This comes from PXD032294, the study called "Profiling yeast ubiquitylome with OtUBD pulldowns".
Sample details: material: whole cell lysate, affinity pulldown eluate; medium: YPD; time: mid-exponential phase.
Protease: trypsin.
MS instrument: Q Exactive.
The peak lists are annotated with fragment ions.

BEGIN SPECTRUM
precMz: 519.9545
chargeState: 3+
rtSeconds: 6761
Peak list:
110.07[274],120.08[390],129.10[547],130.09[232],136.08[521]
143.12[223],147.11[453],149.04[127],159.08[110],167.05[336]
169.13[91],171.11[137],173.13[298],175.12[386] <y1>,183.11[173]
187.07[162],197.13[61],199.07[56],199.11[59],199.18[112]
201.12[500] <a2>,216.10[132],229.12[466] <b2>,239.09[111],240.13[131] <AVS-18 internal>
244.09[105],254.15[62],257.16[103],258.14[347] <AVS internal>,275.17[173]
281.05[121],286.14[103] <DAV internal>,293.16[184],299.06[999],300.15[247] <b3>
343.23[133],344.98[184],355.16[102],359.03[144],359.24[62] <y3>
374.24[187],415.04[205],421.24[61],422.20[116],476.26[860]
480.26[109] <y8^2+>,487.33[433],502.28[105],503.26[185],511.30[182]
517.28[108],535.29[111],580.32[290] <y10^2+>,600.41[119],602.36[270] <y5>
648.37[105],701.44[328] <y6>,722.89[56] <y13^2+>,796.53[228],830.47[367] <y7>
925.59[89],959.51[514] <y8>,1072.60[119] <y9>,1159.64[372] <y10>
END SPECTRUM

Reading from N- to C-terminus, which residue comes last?
The residue is arginine (R).

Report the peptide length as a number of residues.
A total of 14 residues.

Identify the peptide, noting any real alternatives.
IDAVSLEEVDKLAR - 0.99